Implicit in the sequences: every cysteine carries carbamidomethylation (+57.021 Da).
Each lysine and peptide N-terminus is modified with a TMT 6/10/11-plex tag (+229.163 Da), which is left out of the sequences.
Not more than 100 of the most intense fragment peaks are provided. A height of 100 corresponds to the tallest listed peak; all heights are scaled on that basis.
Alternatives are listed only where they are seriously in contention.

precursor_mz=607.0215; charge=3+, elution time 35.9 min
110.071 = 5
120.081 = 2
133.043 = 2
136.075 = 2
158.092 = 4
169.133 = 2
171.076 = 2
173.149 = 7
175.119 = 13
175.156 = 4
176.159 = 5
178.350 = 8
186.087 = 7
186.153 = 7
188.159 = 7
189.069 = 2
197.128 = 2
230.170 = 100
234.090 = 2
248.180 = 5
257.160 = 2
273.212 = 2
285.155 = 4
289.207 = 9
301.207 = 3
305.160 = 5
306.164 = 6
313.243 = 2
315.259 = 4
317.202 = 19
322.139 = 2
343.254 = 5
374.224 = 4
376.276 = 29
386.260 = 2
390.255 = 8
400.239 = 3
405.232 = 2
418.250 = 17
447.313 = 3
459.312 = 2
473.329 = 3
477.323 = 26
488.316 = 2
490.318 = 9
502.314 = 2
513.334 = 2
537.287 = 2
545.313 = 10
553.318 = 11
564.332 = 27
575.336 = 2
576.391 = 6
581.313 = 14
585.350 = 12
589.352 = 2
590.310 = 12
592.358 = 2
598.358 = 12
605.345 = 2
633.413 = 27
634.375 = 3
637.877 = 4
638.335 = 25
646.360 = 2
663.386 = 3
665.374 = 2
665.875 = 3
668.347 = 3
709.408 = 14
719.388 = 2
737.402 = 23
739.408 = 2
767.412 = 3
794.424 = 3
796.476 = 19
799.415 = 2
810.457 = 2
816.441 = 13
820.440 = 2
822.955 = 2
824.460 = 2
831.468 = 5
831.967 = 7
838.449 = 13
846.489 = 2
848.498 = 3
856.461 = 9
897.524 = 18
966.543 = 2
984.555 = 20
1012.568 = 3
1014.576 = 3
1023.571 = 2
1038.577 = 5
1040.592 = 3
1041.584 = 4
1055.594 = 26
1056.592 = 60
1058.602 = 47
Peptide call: LSDTKPNDNK (strong, 90%)
Mods: only the fixed ones
Formula: C70[13C]12H138N17[15N]3O25
Theoretical neutral mass: 1818.0456 Da
Cleavages seen: 8 of 9
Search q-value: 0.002
Protein match: Nipped-B-like protein (NIPBL, Q6KC79)
Protein's organism: Homo sapiens
Measured neutral mass: 1818.043 Da
Peak identities: 230.170 is intact tag, 315.259 is a1, 343.254 is b1, 376.276 is y1, 490.318 is y2, 502.314 is b5^2+, 545.313 is b3, 605.345 is y3, 637.877 is y7^2+, 646.360 is b4, 665.374 is b8^2+, 665.875 is b8^2+ M+1, 719.388 is y4, 799.415 is y5-17, 816.441 is y5
Looks chimeric with: STYGVTK [z=2] - 418.250 is b2, 477.323 is y2, 576.391 is y3, 581.313 is b3, 633.413 is y4, 638.335 is b4, 737.402 is b5, 796.476 is y5, 838.449 is b6, 897.524 is y6

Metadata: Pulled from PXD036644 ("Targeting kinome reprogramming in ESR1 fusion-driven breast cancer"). The study covers Homo sapiens and Mus musculus. Experimental condition: material: patient-derived xenograft tumor; clinical group: ER-positive breast cancer; fraction: 05. enzyme=trypsin. The spectra come from LTQ Orbitrap, and fragmentation was by HCD.